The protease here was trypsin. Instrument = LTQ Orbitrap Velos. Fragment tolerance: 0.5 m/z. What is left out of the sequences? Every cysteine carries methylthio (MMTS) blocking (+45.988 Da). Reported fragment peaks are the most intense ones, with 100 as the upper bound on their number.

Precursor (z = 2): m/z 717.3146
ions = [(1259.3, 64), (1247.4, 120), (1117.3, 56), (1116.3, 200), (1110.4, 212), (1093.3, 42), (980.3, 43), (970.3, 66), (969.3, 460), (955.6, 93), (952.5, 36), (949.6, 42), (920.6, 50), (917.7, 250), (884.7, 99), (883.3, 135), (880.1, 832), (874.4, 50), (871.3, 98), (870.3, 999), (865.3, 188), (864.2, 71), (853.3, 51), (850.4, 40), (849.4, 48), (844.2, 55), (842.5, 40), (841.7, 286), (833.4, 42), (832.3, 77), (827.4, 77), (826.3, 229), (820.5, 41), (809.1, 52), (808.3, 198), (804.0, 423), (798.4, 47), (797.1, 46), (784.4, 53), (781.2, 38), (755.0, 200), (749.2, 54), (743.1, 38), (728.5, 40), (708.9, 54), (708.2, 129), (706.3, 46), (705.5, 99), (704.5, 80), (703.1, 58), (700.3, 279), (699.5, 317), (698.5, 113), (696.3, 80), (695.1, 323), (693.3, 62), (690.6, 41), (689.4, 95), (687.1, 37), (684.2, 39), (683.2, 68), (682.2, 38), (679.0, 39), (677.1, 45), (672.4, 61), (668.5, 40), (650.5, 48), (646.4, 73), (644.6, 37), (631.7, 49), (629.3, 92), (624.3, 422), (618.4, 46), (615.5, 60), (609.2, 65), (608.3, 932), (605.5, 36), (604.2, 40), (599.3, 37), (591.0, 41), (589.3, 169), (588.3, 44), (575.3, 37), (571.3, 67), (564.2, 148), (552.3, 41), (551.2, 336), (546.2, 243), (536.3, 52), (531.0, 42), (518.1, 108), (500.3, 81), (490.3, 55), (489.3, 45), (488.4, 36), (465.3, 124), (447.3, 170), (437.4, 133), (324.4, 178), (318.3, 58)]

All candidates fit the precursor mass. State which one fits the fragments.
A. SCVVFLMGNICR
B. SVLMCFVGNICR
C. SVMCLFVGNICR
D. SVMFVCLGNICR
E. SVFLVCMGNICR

D, that is, SVMFVCLGNICR. Matching the b and y ions to the spectrum gives 11 for A, 10 for B, 12 for C, 16 for D and 13 for E.

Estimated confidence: 0.99
Annotated peaks:
b4-H2O 447.3
b4 465.3
a5 536.3
b5-H2O 546.2
y4 551.2
y4 M+1 552.3
b5 564.2
y5 608.3
y5 M+1 609.2
y10++ 624.3
b6-H2O 695.1
b6-H2O M+1 696.3
prec-H2O++ 708.2
b7-H2O 808.3
b7 826.3
b7 M+1 827.4
y7-NH3 853.3
b8-H2O 865.3
y7 870.3
y7 M+1 871.3
b8 883.3
y8 969.3
y8 M+1 970.3
b9-NH3 980.3
b10-NH3 1093.3
b10 1110.4
y9 1116.3
y9 M+1 1117.3
y10 1247.4
b11 1259.3